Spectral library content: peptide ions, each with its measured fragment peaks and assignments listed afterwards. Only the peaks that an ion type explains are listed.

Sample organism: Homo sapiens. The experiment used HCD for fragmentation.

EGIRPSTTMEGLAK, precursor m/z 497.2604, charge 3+
129.102(23.6) (y1-H2O+)
130.086(16.5) (y1-NH3+)
147.113(22.3) (y1+)
157.097(18.5) (internal-PS-CO)
167.081(6.5) (internal-PS-H2O)
185.090(9.0) (internal-PS)
200.139(10.1) (y2-H2O+)
205.100(7.6) (internal-TM-CO)
218.150(33.9) (y2+)
233.095(6.3) (internal-TM)
261.090(7.1) (internal-ME)
282.144(10.6) (b3-H2O+)
300.155(8.6) (b3+)
318.111(9.4) (internal-MEG)
388.255(44.9) (y4+)
438.245(100.0) (b4-H2O+)
499.287(19.5) (y5-H2O+)
517.298(52.2) (y5+)
535.298(6.4) (b5-H2O+)
622.330(19.9) (b6-H2O+)
648.337(41.8) (y6+)
723.378(15.1) (b7-H2O+)
749.385(15.4) (y7+)
824.425(17.1) (b8-H2O+)
Assignment confidence: 99%

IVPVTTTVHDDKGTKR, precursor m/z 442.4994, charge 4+
110.072(7.2) (immonium H)
175.119(33.8) (y1+)
185.092(6.7) (internal-TT-H2O)
185.165(100.0) (a2+)
197.128(29.0) (y5+++)
201.124(4.5) (internal-VT)
203.102(7.5) (internal-TT)
213.160(36.1) (b2+)
286.678(5.2) (y5-NH3++)
295.193(8.0) (y5++)
298.177(7.9) (internal-PVT)
461.283(44.1) (y4+)
469.738(6.5) (y8-H2O++)
478.750(31.2) (y8++)
578.806(13.0) (y10++)
589.382(45.3) (y5+)
629.331(9.4) (y11++)
679.854(48.2) (y12++)
704.406(9.4) (y6+)
729.382(7.4) (y13++)
819.431(12.4) (y7+)
956.485(34.1) (y8+)
Assignment confidence: 99%